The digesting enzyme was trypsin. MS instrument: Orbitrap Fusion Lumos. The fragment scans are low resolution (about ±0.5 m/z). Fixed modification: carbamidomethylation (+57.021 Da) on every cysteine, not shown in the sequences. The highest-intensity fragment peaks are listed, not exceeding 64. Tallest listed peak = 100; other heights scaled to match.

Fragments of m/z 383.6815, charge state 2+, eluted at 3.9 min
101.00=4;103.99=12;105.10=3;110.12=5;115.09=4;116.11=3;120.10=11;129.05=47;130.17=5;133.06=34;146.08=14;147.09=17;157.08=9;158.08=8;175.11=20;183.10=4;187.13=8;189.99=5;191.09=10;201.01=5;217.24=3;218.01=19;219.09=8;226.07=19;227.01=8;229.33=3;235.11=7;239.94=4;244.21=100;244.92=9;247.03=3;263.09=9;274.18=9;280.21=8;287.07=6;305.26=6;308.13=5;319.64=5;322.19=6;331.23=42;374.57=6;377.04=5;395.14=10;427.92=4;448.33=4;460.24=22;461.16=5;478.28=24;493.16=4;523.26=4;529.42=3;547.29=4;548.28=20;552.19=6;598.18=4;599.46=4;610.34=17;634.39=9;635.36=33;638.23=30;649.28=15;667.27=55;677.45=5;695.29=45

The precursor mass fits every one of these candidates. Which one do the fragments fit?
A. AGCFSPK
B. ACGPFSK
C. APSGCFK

Result: A, AGCFSPK. The matched b and y ions number 10 for A, 4 for B and 3 for C.

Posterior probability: 0.99
Peak assignments: y1 147.09; y2 244.21; y3 331.23; y4 478.28; y5 638.23; y5^2+ 319.64; y6 695.29; b2 129.05; b5 523.26; y2-H2O 226.07; y4-H2O 460.24; a2 101.00; F immonium 120.10